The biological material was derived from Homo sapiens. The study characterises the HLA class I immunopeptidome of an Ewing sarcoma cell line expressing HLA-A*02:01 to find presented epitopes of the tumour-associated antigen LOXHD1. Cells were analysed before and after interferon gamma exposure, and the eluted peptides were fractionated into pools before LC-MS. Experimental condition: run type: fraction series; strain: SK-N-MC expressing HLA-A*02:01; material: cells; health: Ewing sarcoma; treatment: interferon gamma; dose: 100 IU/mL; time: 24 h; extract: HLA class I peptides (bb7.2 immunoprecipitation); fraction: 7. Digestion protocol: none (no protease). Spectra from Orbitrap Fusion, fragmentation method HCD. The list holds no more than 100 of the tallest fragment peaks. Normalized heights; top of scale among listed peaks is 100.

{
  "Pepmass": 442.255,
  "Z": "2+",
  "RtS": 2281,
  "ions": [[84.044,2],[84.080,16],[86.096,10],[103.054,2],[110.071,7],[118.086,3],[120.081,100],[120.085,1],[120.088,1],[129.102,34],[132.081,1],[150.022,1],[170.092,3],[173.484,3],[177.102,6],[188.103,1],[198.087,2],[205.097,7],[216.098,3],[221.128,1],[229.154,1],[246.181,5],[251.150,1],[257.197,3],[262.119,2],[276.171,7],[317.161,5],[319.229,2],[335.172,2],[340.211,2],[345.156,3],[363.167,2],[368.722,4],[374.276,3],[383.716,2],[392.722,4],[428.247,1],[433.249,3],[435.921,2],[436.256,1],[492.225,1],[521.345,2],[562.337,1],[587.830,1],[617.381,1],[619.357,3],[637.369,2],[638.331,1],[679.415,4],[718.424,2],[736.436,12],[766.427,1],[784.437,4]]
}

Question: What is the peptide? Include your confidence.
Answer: FGGTFKKV (near certain, 99%)

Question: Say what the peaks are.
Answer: 84.080 = immonium K-NH3; 118.086 = y1; 120.081 = immonium F; 177.102 = a2; 198.087 = int(GGT-H2O); 205.097 = b2; 216.098 = int(GGT); 229.154 = y2-NH3; 246.181 = y2; 257.197 = int(KK); 262.119 = b3; 276.171 = int(FK); 335.172 = a4; 340.211 = y6(2+); 345.156 = b4-H2O; 363.167 = b4; 368.722 = y7(2+); 374.276 = y3; 383.716 = b7(2+); 433.249 = parent-H2O(2+); 492.225 = b5-H2O; 521.345 = y4; 638.331 = b6; 679.415 = y6; 718.424 = y7-H2O; 736.436 = y7; 766.427 = b7

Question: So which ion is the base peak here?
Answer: m/z 120.081 is assigned as immonium F, that is, the immonium ion of phenylalanine.